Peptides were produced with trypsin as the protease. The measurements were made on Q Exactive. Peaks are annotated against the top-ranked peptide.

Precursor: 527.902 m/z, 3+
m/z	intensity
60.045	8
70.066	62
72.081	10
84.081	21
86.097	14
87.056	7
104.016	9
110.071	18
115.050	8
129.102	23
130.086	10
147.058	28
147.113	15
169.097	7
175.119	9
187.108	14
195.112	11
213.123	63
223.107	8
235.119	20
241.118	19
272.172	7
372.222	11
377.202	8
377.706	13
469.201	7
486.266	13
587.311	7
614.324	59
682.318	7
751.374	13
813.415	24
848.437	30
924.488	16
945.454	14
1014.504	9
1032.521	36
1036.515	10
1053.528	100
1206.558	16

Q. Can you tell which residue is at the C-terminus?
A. Arginine, R.

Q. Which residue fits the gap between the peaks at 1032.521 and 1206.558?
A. The gap is 174.037, which matches cysteine (C) with propionamide, residue mass 174.046.

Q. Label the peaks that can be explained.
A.
175.119,y1+
272.172,y2+
614.324,y6+
848.437,y8+
1032.521,y10+
1206.558,y11+
115.050,b2+
1014.504,y10-H2O+
87.056,a2+
60.045,immonium S
70.066,immonium P
110.071,immonium H

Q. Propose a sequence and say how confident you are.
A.
1. GGSC(+71.04)C(+71.04)PSPHPSSAPR - very high, 99%

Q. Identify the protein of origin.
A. VPS10 domain-containing receptor SorCS1 (SORCS1, Q8WY21), residues 34 to 48.